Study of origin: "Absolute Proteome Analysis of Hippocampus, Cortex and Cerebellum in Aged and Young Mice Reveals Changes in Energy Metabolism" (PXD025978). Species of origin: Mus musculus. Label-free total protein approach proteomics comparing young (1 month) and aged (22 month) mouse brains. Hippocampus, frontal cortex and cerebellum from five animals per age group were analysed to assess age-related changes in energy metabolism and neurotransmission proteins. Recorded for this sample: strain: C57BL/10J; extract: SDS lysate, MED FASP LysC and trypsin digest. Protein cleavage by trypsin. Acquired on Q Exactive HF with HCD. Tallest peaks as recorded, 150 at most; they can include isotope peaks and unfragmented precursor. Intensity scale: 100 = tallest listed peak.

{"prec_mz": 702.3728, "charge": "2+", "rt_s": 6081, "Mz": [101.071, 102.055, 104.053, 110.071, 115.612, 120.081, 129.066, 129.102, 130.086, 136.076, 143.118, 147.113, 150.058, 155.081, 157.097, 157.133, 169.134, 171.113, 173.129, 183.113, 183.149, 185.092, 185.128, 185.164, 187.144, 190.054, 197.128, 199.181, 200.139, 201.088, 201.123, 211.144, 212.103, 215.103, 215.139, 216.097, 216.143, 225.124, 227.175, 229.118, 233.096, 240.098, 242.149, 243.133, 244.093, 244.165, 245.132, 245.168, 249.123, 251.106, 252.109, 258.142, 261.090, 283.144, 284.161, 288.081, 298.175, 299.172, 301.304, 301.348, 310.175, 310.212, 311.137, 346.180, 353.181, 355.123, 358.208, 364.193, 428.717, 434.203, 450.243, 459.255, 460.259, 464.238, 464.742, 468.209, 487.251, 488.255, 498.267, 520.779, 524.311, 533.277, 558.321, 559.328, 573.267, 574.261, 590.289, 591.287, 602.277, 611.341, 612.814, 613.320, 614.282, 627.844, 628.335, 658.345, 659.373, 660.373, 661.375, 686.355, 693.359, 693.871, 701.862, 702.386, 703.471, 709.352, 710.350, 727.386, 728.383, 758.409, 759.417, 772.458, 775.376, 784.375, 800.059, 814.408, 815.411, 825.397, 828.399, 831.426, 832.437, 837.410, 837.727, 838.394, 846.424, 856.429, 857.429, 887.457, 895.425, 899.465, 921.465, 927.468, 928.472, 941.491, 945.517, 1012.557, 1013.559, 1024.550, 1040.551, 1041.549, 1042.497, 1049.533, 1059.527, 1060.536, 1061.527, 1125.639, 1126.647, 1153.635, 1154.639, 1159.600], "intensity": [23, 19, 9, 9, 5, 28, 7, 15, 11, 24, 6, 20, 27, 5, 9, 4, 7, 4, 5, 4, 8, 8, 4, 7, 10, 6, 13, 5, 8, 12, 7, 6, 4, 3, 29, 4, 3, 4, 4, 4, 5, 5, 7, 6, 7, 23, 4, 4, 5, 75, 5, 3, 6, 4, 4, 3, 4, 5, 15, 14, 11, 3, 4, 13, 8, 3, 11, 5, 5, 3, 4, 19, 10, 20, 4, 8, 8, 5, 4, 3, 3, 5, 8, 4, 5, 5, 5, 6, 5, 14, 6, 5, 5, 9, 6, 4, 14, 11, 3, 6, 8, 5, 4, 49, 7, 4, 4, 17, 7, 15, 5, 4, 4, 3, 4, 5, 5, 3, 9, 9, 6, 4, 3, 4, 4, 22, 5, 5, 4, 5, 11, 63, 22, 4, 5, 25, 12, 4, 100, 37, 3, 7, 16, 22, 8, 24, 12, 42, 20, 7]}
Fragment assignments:
150.06 → y1 +M
251.11 → y2 +T
364.19 → y3 +L
727.39 → b6
856.43 → b7 +E
428.72 → b7++
927.47 → b8 +A
464.24 → b8++
1040.55 → b9 +L
520.78 → b9++
1153.64 → b10 +L
627.84 → b11++ +T
233.10 → y2-H2O
346.18 → y3-H2O
185.16 → a2
1012.56 → a9
1125.64 → a10
693.36 → precursor-H2O++
102.06 → immonium E
104.05 → immonium M
252.11 → y2 iso1
464.74 → b8++ iso1
728.38 → b6 iso1
857.43 → b7 iso1
928.47 → b8 iso1
1013.56 → a9 iso1
1041.55 → b9 iso1
1126.65 → a10 iso1
1154.64 → b10 iso1
Likeliest peptide: VIRGWDEALLTM - almost certain
Theoretical neutral mass: 1402.7279 Da
Backbone bonds with an ion: 6 of 11
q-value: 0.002
Source protein: Peptidyl-prolyl cis-trans isomerase FKBP3 (Fkbp3, Q62446)
Taxon: Mus musculus
Cleavage: one end was not made by the enzyme
Order not fixed by the main ion series: V1-D6